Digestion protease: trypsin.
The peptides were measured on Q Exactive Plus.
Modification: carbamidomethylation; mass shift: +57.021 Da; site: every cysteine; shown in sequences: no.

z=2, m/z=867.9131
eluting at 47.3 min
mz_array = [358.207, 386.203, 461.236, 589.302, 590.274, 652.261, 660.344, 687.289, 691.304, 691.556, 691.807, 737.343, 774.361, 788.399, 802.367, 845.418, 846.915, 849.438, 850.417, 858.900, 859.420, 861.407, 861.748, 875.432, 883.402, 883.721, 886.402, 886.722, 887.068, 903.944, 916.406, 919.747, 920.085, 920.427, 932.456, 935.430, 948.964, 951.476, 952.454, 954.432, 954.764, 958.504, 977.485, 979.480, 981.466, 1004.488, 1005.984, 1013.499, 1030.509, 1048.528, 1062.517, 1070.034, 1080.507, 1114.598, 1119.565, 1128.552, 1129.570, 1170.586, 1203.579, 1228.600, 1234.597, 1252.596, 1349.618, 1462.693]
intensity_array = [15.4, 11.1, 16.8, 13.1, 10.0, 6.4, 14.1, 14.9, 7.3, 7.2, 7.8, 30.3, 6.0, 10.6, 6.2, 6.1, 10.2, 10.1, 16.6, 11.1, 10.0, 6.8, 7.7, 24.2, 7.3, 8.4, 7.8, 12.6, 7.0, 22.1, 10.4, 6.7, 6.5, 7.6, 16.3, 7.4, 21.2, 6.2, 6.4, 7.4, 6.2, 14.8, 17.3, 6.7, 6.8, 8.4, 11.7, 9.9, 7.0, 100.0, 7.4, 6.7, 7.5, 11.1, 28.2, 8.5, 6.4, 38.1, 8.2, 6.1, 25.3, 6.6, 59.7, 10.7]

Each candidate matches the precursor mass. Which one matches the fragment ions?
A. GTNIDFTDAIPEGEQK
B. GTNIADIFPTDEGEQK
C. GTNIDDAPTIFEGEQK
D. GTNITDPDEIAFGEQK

Result: C, GTNIDDAPTIFEGEQK. Per candidate, the matched b and y ions number 6 for A, 6 for B, 12 for C and 4 for D.

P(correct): 99%
Assigned peaks: 358.207: a4; 386.203: b4; 461.236: y4; 590.274: y5; 687.289: b7; 737.343: y6; 850.417: y7; 858.900: precursor-H2O²⁺; 951.476: y8; 981.466: b10-NH3; 1030.509: y9-H2O; 1048.528: y9; 1119.565: y10; 1234.597: y11; 1349.618: y12; 1462.693: y13